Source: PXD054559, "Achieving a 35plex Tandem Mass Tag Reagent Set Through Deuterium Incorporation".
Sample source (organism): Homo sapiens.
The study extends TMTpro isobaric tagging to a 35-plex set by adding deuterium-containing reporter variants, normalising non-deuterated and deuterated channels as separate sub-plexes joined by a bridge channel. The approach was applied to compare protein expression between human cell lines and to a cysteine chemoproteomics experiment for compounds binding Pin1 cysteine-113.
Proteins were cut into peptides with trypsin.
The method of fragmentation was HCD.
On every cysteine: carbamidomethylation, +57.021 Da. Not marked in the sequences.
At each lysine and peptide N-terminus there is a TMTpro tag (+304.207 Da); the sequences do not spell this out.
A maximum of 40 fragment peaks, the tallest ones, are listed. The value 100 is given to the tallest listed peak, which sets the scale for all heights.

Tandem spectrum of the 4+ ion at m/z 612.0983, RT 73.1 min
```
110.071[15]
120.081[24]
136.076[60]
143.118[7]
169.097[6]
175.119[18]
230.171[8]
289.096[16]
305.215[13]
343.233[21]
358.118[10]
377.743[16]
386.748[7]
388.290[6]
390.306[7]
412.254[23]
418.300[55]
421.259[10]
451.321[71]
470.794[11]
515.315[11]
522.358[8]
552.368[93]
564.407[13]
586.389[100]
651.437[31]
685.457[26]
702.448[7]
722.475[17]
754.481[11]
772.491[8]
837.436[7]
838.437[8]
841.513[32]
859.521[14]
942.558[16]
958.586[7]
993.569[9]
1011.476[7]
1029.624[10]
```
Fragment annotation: {"b3": 586.389, "y2": 552.368, "y1": 451.321, "immonium Y": 136.076, "b1": 418.300, "b6-H2O": 841.513, "y3": 651.437, "b4": 685.457, "y4": 722.475, "y6": 942.558, "internal ACG": 289.096, "b6": 859.521, "whole tag": 305.215, "b5-H2O": 754.481, "b8": 1029.624, "b5": 772.491, "a1": 390.306, "b7": 958.586, "internal PA": 169.097}
Proposed sequence: LPAVSSVACGASVGYAVTK, 0.99
Bond coverage: 12 of 18 | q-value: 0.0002 | Protein: Regulator of chromosome condensation (RCC1, P18754) | Position in protein: 344-362 | Residues the ladder does not order: P2-A3, C9-V13, G14-Y15